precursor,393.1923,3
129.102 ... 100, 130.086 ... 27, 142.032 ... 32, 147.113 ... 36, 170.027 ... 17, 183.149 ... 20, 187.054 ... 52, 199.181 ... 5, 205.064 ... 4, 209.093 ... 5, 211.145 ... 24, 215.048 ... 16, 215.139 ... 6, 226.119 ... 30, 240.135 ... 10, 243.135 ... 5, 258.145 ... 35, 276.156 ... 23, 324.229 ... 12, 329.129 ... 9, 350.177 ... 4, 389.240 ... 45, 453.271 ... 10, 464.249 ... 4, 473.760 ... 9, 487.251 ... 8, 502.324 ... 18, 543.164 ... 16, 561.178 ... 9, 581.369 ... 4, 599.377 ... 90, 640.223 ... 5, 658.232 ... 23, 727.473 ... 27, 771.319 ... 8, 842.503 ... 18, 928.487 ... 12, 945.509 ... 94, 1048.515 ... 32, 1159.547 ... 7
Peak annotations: 129.102 [y(1)-H2O]; 130.086 [y(1)-NH3]; 147.113 [y(1)]; 183.149 [internal PL-CO]; 205.064 [a(2)]; 211.145 [internal PL]; 215.048 [b(2)-H2O]; 215.139 [internal LE-CO]; 243.135 [internal LE]; 258.145 [y(2)-H2O]; 276.156 [y(2)]; 324.229 [internal PLL]; 350.177 [y(9)+++]; 389.240 [y(3)]; 453.271 [internal PLLE]; 464.249 [y(8)-H2O++]; 502.324 [y(4)]; 561.178 [b(5)-H2O]; 581.369 [y(5)-H2O]; 599.377 [y(5)]; 658.232 [b(6)-H2O]; 727.473 [y(6)]; 771.319 [b(7)-H2O]; 842.503 [y(7)]; 928.487 [y(8)-NH3]; 945.509 [y(8)]; 1048.515 [y(9)]
Assignment: ECCDKPLLEK [very strong]
Modifications: none; Observed mass: 1176.555 Da; Residues the ladder does not order: none

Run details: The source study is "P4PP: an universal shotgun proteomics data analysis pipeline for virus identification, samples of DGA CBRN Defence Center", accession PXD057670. Conditions of this sample: strain: Vero; material: cell culture supernatant; extract: SP3 bead-based trypsin digest. The proteins had been digested by trypsin. Run on Q Exactive.